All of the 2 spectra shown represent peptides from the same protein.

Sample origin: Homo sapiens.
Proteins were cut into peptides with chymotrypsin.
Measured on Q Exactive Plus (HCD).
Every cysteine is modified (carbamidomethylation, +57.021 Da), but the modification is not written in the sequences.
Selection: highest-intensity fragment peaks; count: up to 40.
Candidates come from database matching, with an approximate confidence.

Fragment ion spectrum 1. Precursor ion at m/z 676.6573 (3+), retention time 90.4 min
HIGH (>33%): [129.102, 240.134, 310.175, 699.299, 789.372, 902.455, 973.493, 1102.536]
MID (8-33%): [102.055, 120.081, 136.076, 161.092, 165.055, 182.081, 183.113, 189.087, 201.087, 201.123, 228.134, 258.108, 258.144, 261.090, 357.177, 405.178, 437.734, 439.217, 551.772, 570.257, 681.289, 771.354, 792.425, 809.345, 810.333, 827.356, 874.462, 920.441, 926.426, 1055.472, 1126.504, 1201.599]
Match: TSDLRESIAEVQEMEKY
Est. probability: 99%
Peaks accounted for: 102.055 -> imm(E) | 136.076 -> imm(Y) | 161.092 -> a2 | 182.081 -> y1 | 183.113 -> internal SI-H2O | 189.087 -> b2 | 201.087 -> internal AE | 201.123 -> internal SI | 228.134 -> internal VQ | 240.134 -> internal EK-H2O | 258.108 -> internal QE | 258.144 -> internal EK | 261.090 -> internal EM | 310.175 -> y2 | 357.177 -> internal EVQ | 405.178 -> y6-H2O++ | 439.217 -> y3 | 551.772 -> b10++ | 570.257 -> y4 | 681.289 -> y5-H2O | 699.299 -> y5 | 771.354 -> b7-H2O | 789.372 -> b7 | 809.345 -> y6-H2O | 810.333 -> y6-NH3 | 827.356 -> y6 | 874.462 -> a8 | 902.455 -> b8 | 920.441 -> y15++ | 926.426 -> y7 | 973.493 -> b9 | 1055.472 -> y8 | 1102.536 -> b10 | 1126.504 -> y9 | 1201.599 -> b11

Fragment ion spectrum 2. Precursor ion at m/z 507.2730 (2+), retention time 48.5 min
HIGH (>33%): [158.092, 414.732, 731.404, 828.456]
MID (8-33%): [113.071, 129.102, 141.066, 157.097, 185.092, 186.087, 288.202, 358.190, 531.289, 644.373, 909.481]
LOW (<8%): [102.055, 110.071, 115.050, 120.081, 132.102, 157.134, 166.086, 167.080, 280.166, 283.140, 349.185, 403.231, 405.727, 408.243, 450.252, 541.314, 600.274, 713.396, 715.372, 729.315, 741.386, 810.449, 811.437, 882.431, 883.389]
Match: NAPSLQDRL
Est. probability: 99%
Peaks accounted for: 132.102 -> y1 | 157.097 -> internal PS-CO | 158.092 -> a2 | 167.080 -> internal PS-H2O | 185.092 -> internal PS | 186.087 -> b2 | 283.140 -> b3 | 288.202 -> y2 | 403.231 -> y3 | 405.727 -> y7-H2O++ | 414.732 -> y7++ | 450.252 -> y8++ | 531.289 -> y4 | 644.373 -> y5 | 713.396 -> y6-H2O | 731.404 -> y6 | 810.449 -> y7-H2O | 811.437 -> y7-NH3 | 828.456 -> y7

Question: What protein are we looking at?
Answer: IQ motif and SEC7 domain-containing protein 2 (IQSEC2, Q5JU85).

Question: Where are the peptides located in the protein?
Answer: NAPSLQDRL (1062-1070), TSDLRESIAEVQEMEKY (1073-1089).

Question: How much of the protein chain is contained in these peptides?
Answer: That is 26 of 1488 residues, so 2%.